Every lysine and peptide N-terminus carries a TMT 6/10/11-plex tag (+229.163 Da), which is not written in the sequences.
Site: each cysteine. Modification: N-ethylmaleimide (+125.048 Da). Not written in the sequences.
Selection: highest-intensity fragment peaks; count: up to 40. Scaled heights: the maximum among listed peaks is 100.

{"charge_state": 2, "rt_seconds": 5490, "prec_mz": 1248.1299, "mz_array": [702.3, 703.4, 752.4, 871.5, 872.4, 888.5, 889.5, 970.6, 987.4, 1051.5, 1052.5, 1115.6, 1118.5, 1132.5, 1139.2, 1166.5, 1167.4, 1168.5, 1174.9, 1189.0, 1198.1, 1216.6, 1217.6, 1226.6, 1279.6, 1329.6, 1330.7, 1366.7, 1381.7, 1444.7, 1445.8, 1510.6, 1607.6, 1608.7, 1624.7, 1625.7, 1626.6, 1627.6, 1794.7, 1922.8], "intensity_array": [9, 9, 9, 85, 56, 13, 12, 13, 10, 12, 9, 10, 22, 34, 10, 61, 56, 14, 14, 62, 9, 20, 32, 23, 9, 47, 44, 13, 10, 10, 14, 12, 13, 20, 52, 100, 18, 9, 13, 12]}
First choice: GWTQWYDLTEDGTRPQVIT (almost certain, 99%)
Modifications: only the fixed ones
Chemical formula: C110[13C]4H168N27[15N]O35
Precursor error: +4.8 ppm
Bond coverage: 9 of 18
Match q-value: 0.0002
Protein match: Extended synaptotagmin-2 (Esyt2, Q3TZZ7)
Position in protein: 827-845
Taxon: Mus musculus
Neutral mass: 2494.245 Da
Annotated peaks: b4+ (702.3) | y8+ (871.5) | y8+ iso1 (872.4) | b5+ (888.5) | b6+ (1051.5) | b6+ iso1 (1052.5) | y10+ (1115.6) | b17++ (1132.5) | b7+ (1166.5) | b7+ iso1 (1167.4) | b18++ (1189.0) | y11+ (1216.6) | b8+ (1279.6) | y12+ (1329.6) | y12+ iso1 (1330.7) | y13+ (1444.7) | y14+ or b11-NH3+ (1607.6) | b11+ (1624.7)

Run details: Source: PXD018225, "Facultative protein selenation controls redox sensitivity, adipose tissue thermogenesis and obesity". Origin (species): Mus musculus. Enzyme used for proteolysis: trypsin. The fragmentation method was CID, and the measurements were made on LTQ Orbitrap Velos. Low-resolution MS/MS; allow 0.5 m/z on fragment masses.